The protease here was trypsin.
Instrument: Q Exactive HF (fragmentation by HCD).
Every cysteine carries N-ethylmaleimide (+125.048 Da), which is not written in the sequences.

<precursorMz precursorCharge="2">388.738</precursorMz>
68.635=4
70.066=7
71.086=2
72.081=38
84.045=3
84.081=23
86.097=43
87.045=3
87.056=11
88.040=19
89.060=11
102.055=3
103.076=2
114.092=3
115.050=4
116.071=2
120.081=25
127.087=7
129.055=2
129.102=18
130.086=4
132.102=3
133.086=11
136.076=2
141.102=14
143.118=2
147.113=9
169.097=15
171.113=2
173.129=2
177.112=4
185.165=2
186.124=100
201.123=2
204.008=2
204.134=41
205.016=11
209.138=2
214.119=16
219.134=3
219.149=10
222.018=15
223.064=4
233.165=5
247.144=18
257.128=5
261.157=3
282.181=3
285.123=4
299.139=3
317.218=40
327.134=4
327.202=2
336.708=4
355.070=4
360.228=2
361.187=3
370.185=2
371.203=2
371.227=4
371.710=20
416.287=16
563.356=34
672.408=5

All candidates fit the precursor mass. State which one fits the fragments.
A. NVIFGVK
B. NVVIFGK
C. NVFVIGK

C fits best. b and y ions with a match: 5 for A, 5 for B and 8 for C.

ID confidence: 0.95
Marked peaks: imm V 72.08, imm K-NH3 84.08, imm L/I 86.10, a1 87.06, imm F 120.08, y1-H2O 129.10, y1-NH3 130.09, internal IG-CO 143.12, y1 147.11, internal IG 171.11, a2 186.12, y2 204.13, b2 214.12, internal VF-CO 219.15, internal VF 247.14, y5++ 282.18, y3 317.22, internal FVI 360.23, b3 361.19, y4 416.29, y5 563.36